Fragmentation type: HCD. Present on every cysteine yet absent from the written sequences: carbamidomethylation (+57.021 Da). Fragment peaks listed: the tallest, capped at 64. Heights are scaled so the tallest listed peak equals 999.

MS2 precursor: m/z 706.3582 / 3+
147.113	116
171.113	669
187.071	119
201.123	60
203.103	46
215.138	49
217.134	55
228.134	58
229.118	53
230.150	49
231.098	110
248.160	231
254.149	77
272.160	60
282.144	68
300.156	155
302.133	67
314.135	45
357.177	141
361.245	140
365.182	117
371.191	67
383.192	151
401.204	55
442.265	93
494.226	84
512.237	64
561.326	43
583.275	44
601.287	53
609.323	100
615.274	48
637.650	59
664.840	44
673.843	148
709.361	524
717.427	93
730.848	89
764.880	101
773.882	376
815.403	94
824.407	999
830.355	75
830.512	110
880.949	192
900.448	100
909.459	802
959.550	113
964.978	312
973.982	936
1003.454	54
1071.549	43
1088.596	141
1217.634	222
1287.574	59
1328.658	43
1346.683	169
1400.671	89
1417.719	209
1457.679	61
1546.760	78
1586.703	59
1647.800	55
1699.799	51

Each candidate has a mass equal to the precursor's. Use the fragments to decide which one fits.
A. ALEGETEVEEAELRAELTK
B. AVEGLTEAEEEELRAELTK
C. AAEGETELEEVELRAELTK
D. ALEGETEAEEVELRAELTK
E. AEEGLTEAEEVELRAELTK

B, which is AVEGLTEAEEEELRAELTK. In terms of matched b and y ions, the counts are 10 for A, 24 for B, 8 for C, 10 for D and 9 for E.

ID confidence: almost certain
Fragment assignments: 147.113 (y(1)); 171.113 (b(2)); 187.071 (internal-EG); 201.123 (internal-VE-CO); 203.103 (internal-TE-CO); 215.138 (internal-LT); 229.118 (internal-VE); 230.150 (y(2)-H2O); 231.098 (internal-TE); 248.160 (y(2)); 272.160 (a(3)); 282.144 (b(3)-H2O); 300.156 (b(3)); 302.133 (internal-TEA); 357.177 (b(4)); 361.245 (y(3)); 401.204 (internal-EGLT); 561.326 (y(5)); 609.323 (y(10) 2+); 664.840 (y(11)-H2O 2+); 673.843 (y(11) 2+); 709.361 (y(12) 2+); 717.427 (y(6)); 764.880 (y(13)-H2O 2+); 773.882 (y(13) 2+); 815.403 (y(14)-H2O 2+); 824.407 (y(14) 2+); 830.512 (y(7)); 880.949 (y(15) 2+); 909.459 (y(16) 2+); 959.550 (y(8)); 964.978 (y(17)-H2O 2+); 973.982 (y(17) 2+); 1088.596 (y(9)); 1217.634 (y(10)); 1328.658 (y(11)-H2O); 1346.683 (y(11)); 1417.719 (y(12)); 1546.760 (y(13)); 1647.800 (y(14))